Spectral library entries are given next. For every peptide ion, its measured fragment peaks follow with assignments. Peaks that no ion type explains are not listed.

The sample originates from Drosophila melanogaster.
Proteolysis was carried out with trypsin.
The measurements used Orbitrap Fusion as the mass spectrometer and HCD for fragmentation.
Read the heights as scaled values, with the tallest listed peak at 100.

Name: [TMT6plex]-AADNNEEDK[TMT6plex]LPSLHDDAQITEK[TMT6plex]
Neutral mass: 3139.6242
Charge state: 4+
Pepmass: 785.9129
peak 110.071 / 82 immonium H; peak 230.170 / 100 whole tag; peak 376.275 / 48 y1; peak 505.318 / 26 y2; peak 601.316 / 25 b4; peak 606.367 / 66 y3; peak 715.359 / 19 b5; peak 719.448 / 42 y4; peak 723.368 / 57 b9^2; peak 741.699 / 81 b16^3;
peak 779.911 / 60 b10^2; peak 808.074 / 20 b18^3; peak 862.948 / 36 b12-H2O^2; peak 871.953 / 35 b12^2; peak 928.497 / 37 b13^2
//
Reliability: almost certain, 99%

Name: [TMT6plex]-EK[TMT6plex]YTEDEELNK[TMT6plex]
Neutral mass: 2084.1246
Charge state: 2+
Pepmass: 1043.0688
peak 230.169 / 100 whole tag; peak 331.217 / 5 a1; peak 359.212 / 7 b1; peak 376.275 / 23 y1; peak 490.318 / 25 y2; peak 603.403 / 20 y3; peak 612.829 / 7 b6^2; peak 677.348 / 5 b7^2; peak 688.474 / 8 a2; peak 714.435 / 4 y4-H2O;
peak 716.471 / 22 b2; peak 732.444 / 10 y4; peak 741.874 / 11 b8^2; peak 798.413 / 5 b9^2; peak 843.474 / 5 y5-H2O; peak 851.538 / 7 a3; peak 861.486 / 25 y5; peak 863.966 / 14 y10^2; peak 879.534 / 13 b3; peak 976.516 / 11 y6;
peak 980.580 / 8 b4; peak 1034.062 / 13 prec-H2O^2; peak 1105.560 / 4 y7; peak 1109.621 / 12 b5; peak 1206.603 / 12 y8; peak 1224.650 / 44 b6; peak 1353.687 / 12 b7; peak 1369.664 / 10 y9; peak 1454.742 / 7 a8; peak 1482.739 / 23 b8;
peak 1567.820 / 5 a9; peak 1595.816 / 7 b9; peak 1709.854 / 13 b10
//
Reliability: almost certain, 99%

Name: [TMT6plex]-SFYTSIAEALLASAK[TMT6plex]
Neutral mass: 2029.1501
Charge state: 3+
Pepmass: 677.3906
peak 230.170 / 31 whole tag; peak 376.276 / 67 y1; peak 447.313 / 38 y2; peak 464.269 / 28 b2; peak 534.344 / 100 y3; peak 605.383 / 94 y4; peak 728.385 / 33 b4; peak 797.406 / 71 b5-H2O; peak 815.412 / 76 b5; peak 928.497 / 65 b6
//
Reliability: almost certain, 99%